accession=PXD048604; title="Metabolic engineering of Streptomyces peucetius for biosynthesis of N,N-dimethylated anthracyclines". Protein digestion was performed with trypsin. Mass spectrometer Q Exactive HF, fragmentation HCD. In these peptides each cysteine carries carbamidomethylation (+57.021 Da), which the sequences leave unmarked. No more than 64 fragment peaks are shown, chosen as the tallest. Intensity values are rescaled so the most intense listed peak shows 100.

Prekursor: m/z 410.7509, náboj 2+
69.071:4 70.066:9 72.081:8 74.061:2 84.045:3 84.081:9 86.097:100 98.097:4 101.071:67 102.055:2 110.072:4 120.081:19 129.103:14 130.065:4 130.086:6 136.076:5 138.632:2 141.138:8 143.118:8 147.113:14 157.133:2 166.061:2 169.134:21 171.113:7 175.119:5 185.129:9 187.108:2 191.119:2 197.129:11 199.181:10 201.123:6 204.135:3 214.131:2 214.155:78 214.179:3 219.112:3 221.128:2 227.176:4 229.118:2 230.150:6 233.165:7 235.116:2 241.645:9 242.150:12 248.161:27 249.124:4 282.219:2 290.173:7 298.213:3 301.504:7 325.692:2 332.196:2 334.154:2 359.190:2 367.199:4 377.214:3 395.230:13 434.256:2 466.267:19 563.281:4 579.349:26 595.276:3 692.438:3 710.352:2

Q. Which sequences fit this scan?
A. IAGIATFK
Conf.: very likely, 90%
Could also be: IAGIAFTK (long shot, 10%)
Two adjacent residues could be the other way round.

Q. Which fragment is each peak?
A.
ion	m/z
imm T	74.061
imm K-NH3	84.081
imm L/I	86.097
imm F	120.081
y1-H2O	129.103
y1-NH3	130.086
int. GI-CO	143.118
y1	147.113
a2	157.133
int. GI	171.113
b2	185.129
a3	214.155
int. TF-CO	221.128
b3	242.150
int. TF	249.124
y3-H2O	377.214
y3	395.230
y4	466.267
y5	579.349

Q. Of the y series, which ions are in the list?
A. y1, y3, y4 and y5.

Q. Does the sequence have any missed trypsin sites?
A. None were missed.

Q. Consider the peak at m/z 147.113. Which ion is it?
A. m/z 147.113 is identified as y1, representing the last residue (K), charge 1+.